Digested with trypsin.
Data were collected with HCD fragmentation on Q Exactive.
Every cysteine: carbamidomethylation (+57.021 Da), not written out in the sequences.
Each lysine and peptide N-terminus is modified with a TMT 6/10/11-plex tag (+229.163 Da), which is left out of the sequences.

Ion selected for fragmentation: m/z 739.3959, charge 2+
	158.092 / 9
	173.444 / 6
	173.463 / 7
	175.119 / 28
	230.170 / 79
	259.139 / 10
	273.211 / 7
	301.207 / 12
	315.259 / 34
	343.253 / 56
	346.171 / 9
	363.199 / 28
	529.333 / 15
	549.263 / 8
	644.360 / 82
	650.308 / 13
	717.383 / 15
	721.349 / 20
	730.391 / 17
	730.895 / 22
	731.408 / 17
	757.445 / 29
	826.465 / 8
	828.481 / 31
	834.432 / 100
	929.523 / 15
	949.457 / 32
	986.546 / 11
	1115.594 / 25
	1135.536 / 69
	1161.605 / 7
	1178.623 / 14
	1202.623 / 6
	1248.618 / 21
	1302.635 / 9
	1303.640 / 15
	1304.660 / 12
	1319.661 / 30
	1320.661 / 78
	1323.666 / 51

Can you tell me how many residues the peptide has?
It contains 11 residues.

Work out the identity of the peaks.
- y1, 175.119
- y3, 363.199
- y5, 549.263
- y6, 650.308
- y7, 721.349
- y8, 834.432
- y9, 949.457
- y10, 1135.536
- b1, 343.253
- b2, 529.333
- b3, 644.360
- b4, 757.445
- b5, 828.481
- b6, 929.523
- b7, 986.546
- b8, 1115.594
- b9, 1202.623
- y1-NH3, 158.092
- y2-NH3, 259.139
- y3-NH3, 346.171
- a1, 315.259
- prec-H2O²⁺, 730.391
- whole tag, 230.170
- prec-H2O²⁺ isotope, 730.895

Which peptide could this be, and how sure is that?
* LWDLATGESTR	0.99

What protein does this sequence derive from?
Small ribosomal subunit protein RACK1y (RACK1B, Q9C4Z6), residues 89 to 99.